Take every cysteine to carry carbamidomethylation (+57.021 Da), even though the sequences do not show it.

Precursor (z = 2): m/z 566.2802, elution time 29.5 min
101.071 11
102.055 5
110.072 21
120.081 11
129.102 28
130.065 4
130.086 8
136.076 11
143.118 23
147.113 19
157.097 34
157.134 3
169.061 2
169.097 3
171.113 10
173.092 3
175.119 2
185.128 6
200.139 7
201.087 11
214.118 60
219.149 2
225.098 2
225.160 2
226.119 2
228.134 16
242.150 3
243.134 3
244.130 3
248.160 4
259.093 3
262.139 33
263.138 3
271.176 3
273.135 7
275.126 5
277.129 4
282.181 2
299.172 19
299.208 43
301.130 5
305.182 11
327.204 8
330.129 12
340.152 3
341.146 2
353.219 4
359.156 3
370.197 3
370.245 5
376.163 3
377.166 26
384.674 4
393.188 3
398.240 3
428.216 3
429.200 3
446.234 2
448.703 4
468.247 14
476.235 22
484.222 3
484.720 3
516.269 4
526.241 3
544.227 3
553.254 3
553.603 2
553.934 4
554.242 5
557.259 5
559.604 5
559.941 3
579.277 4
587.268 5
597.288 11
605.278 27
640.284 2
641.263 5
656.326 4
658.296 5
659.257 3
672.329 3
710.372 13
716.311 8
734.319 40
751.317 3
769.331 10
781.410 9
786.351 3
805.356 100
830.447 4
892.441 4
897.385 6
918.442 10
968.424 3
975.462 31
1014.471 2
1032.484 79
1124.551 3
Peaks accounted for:
- imm E, 102.055
- a2, 129.102
- y1-17, 130.086
- internal GL-28, 143.118
- y1, 147.113
- b2, 157.097
- internal LA-28, 157.134
- internal GL, 171.113
- internal AE-28, 173.092
- internal LA, 185.128
- internal AE, 201.087
- b3, 214.118
- internal GGL, 228.134
- internal GLA, 242.150
- y2-18, 244.130
- internal EE, 259.093
- y2, 262.139
- internal GGLA, 299.172
- a4, 299.208
- b4, 327.204
- internal AEE, 330.129
- y3-18, 359.156
- a5, 370.245
- y3, 377.166
- b5, 398.240
- internal AEEV, 429.200
- y4, 476.235
- y5-18, 587.268
- y5, 605.278
- b7, 656.326
- y6-18, 716.311
- y6, 734.319
- y7, 805.356
- y8, 918.442
- y9, 975.462
- y10-18, 1014.471
- y10, 1032.484
Candidate peptides:
#1 VGGLAEEVDDK | confident, 99%
Precursor error: +0.3 ppm; Matched intensity: 70%; From protein: Peptidyl-prolyl cis-trans isomerase E (PPIE, Q9UNP9); Protein's organism: Homo sapiens; Order not fixed by the main ion series: none

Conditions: Organism of origin: Homo sapiens. The sample: method: Q Exactive, LC-MS/MS. Fragmented using HCD.